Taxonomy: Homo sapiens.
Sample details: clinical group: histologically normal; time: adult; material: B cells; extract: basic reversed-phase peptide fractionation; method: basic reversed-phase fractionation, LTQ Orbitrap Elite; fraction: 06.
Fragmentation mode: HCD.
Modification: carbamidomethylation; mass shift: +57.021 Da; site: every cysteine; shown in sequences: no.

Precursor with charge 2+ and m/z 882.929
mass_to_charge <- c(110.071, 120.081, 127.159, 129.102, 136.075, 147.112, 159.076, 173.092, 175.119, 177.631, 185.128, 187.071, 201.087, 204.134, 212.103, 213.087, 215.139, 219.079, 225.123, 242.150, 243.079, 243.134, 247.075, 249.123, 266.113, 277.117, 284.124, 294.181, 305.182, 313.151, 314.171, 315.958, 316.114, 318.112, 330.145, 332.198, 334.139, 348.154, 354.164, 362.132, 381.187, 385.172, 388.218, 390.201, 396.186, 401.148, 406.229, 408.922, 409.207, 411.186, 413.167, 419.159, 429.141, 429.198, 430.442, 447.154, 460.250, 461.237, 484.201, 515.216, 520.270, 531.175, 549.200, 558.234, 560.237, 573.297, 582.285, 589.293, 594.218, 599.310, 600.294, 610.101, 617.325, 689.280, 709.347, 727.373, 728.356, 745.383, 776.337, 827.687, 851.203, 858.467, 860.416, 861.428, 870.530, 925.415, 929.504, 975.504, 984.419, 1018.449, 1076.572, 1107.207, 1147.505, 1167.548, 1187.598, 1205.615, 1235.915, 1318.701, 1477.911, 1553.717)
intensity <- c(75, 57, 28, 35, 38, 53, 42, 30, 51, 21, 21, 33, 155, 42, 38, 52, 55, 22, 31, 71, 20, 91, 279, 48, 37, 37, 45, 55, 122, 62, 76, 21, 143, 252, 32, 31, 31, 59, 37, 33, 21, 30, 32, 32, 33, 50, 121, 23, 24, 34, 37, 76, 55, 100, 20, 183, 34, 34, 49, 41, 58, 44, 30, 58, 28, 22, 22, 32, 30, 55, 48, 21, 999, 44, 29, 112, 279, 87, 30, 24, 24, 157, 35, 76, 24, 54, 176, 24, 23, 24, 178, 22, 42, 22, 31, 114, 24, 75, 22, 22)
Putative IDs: {"MDAELEFAIQPNTTGK": "very high, 99%"}
Modifications: none; Theoretical neutral mass: 1763.8400 Da; Intensity explained: 74%; Measured neutral mass: 1763.843 Da; Order not shown by the fragments: M1-D2
Fragment matches: 120.081 immonium F; 129.102 y1-18; 147.112 y1; 159.076 internal TG; 173.092 internal AE-28; 185.128 internal AI; 187.071 internal DA; 201.087 internal AE; 204.134 y2; 212.103 internal PN; 215.139 internal EL-28; 219.079 a2; 225.123 internal EL-18; 242.150 internal IQ; 243.134 internal EL; 247.075 b2; 249.123 internal EF-28; 277.117 internal EF; 305.182 y3; 313.151 internal PNT; 314.171 internal AEL; 316.114 internal DAE; 318.112 b3; 330.145 internal EFA-18; 332.198 internal FAI; 348.154 internal EFA; 388.218 y4-18; 390.201 internal LEF; 406.229 y4; 419.159 a4; 429.141 b4-18; 429.198 internal DAEL; 447.154 b4; 461.237 internal LEFA; 520.270 y5; 560.237 b5; 599.310 y6-18; 600.294 y6-17; 617.325 y6; 689.280 b6; 727.373 y7-18; 728.356 y7-17; 745.383 y7; 858.467 y8; 929.504 y9; 1076.572 y10; 1187.598 y11-18; 1205.615 y11; 1318.701 y12